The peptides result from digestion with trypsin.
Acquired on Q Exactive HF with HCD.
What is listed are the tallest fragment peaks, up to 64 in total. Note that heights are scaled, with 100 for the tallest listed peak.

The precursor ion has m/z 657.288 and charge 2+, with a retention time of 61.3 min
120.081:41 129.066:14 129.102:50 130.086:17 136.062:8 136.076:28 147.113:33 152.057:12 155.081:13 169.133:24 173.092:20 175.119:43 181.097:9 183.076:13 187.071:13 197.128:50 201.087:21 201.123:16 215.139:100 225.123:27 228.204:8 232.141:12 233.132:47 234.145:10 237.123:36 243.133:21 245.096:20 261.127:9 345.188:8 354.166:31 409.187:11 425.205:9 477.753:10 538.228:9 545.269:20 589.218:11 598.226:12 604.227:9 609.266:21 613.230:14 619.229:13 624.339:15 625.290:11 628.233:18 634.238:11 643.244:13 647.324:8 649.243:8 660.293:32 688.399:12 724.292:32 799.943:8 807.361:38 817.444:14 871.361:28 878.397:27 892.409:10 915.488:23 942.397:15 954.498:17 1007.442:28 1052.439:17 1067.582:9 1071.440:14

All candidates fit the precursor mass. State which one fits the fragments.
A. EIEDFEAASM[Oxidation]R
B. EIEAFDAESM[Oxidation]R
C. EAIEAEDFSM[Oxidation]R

Answer: B

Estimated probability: 98%
Fragment matches:
120.081  Imm-F
175.119  y1
215.139  a2
225.123  b2-H2O
243.133  b2
345.188  y3-CH4SO
354.166  b3-H2O
409.187  y3
425.205  b4-H2O
538.228  y4
545.269  y5-CH4SO
609.266  y5
625.290  parent-CH4SO²⁺
660.293  y6-CH4SO
724.292  y6
807.361  y7-CH4SO
871.361  y7
878.397  y8-CH4SO
942.397  y8
1007.442  y9-CH4SO
1071.440  y9